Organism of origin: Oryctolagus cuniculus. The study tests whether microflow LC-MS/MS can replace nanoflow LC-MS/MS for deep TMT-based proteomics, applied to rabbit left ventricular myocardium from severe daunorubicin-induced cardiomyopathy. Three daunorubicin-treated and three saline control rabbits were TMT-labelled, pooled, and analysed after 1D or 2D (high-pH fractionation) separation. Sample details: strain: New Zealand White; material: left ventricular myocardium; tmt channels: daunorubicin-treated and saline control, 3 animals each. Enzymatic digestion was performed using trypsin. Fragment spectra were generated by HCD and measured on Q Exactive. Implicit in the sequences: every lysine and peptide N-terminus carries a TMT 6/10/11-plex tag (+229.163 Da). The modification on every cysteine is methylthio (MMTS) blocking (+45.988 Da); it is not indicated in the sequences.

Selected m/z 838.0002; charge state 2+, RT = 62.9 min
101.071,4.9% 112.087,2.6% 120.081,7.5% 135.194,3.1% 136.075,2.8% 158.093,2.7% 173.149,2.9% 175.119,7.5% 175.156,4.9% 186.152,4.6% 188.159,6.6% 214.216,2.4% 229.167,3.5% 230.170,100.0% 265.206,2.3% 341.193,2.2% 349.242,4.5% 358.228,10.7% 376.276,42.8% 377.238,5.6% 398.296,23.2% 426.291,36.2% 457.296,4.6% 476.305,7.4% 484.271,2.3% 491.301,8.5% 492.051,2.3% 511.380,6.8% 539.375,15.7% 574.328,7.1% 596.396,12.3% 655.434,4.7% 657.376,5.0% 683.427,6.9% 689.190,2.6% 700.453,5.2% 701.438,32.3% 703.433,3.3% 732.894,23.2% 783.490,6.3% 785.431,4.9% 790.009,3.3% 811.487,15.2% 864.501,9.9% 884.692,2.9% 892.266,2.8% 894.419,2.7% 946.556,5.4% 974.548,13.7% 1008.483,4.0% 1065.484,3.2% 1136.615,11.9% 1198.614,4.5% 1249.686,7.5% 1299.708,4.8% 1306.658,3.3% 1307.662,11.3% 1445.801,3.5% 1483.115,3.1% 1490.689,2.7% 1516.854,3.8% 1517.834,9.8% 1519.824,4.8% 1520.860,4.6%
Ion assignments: y1 = 376.276; y2 = 491.301; y4 = 701.438; y5 = 864.501; y8 = 1136.615; y9 = 1249.686; b2 = 426.291; b3 = 539.375; b4 = 596.396; b5 = 683.427; b6 = 811.487; b7 = 974.548; b10 = 1299.708; a2 = 398.296; a3 = 511.380; a5 = 655.434; a6 = 783.490; a7 = 946.556; immonium Q = 101.071; immonium Y = 136.075; whole tag = 230.170
Best match: PVIGSQYPLDK
Match probability: 0.99
Modified residues: only the fixed ones | Calculated monoisotopic mass: 1673.9758 Da | Share of listed intensity explained: 64% | Backbone bonds with an ion: 8 of 10